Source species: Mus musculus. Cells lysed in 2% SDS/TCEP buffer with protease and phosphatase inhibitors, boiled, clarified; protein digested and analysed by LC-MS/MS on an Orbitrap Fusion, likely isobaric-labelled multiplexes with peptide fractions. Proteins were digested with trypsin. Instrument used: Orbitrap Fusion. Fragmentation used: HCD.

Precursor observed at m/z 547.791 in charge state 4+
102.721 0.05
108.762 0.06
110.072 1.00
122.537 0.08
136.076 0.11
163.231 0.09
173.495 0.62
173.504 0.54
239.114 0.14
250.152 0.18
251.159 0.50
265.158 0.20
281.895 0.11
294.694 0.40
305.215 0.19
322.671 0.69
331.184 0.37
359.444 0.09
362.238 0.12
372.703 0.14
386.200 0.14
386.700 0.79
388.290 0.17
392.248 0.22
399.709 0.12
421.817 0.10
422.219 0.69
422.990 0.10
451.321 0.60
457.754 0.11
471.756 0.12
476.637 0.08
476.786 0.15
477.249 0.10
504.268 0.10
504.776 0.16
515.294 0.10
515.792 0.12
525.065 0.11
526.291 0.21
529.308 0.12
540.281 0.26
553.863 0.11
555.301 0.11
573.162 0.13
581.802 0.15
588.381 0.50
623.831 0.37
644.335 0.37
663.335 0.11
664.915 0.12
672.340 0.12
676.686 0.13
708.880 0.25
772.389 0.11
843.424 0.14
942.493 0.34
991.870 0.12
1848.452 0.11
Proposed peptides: {"(tmtpro)-SHDQAVHTYQEHK(tmtpro)": "99%"}
Intensity explained: 61%
Cleavages seen: 11 of 12
Observed mass: 2187.135 Da
Fragment matches:
102.721 0.05 n/a
108.762 0.06 n/a
110.072 1.00 H immonium
122.537 0.08 n/a
136.076 0.11 Y immonium
163.231 0.09 n/a
173.495 0.62 n/a
173.504 0.54 n/a
239.114 0.14 int HT
250.152 0.18 n/a
251.159 0.50 n/a
265.158 0.20 b2++
281.895 0.11 n/a
294.694 0.40 y2++
305.215 0.19 whole tag
322.671 0.69 b3++
331.184 0.37 n/a
359.444 0.09 n/a
362.238 0.12 n/a
372.703 0.14 n/a
386.200 0.14 n/a
386.700 0.79 b4++
388.290 0.17 n/a
392.248 0.22 b1
399.709 0.12 n/a
421.817 0.10 n/a
422.219 0.69 b5++
422.990 0.10 n/a
451.321 0.60 y1
457.754 0.11 n/a
471.756 0.12 b6++
476.637 0.08 n/a
476.786 0.15 n/a
477.249 0.10 n/a
504.268 0.10 n/a
504.776 0.16 y5++
515.294 0.10 n/a
515.792 0.12 n/a
525.065 0.11 n/a
526.291 0.21 n/a
529.308 0.12 b2
540.281 0.26 b7++
553.863 0.11 n/a
555.301 0.11 y6++
573.162 0.13 n/a
581.802 0.15 b8-H2O++
588.381 0.50 y2
623.831 0.37 y7++
644.335 0.37 b3
663.335 0.11 b9-H2O++
664.915 0.12 n/a
672.340 0.12 b9++
676.686 0.13 n/a
708.880 0.25 y9++
772.389 0.11 b4
843.424 0.14 b5
942.493 0.34 b6
991.870 0.12 n/a
1848.452 0.11 n/a